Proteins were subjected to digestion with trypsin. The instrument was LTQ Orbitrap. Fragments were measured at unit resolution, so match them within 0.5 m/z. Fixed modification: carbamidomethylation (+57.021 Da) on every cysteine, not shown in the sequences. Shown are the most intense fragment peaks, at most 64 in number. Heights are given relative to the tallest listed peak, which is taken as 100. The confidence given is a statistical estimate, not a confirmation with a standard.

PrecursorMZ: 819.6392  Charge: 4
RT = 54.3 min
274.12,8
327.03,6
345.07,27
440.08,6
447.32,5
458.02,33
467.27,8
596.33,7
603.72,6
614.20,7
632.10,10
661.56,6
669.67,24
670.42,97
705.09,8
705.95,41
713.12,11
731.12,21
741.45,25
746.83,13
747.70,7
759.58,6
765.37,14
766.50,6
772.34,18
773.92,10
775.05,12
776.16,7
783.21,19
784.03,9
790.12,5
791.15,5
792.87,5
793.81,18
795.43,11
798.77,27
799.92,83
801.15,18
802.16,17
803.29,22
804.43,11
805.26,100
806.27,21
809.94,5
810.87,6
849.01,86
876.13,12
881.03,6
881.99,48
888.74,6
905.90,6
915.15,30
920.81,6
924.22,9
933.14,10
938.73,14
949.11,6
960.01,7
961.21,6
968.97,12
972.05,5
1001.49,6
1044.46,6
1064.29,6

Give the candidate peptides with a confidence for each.
- GSETSAVVTEEDDDDEDAAPPVIAPR[+6.0201]PDHTK[+6.0201] [firm, 99%]

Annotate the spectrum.
| m/z | ion |
|---|---|
| 274.12 | b3+ |
| 467.27 | y8++ |
| 632.10 | b7+ |
| 670.42 | y12++ |
| 705.95 | y13++ |
| 741.45 | y14++ |
| 765.37 | y6+ |
| 766.50 | y6+ isotope |
| 798.77 | y15++ |
| 849.01 | y23+++ |
| 881.99 | y24+++ |
| 915.15 | y25+++ |
| 960.01 | b19-H2O++ |
| 968.97 | b19++ |

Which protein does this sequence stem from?
Serine/threonine-protein kinase PAK 2 (Pak2, Q8CIN4), residues 161 to 191.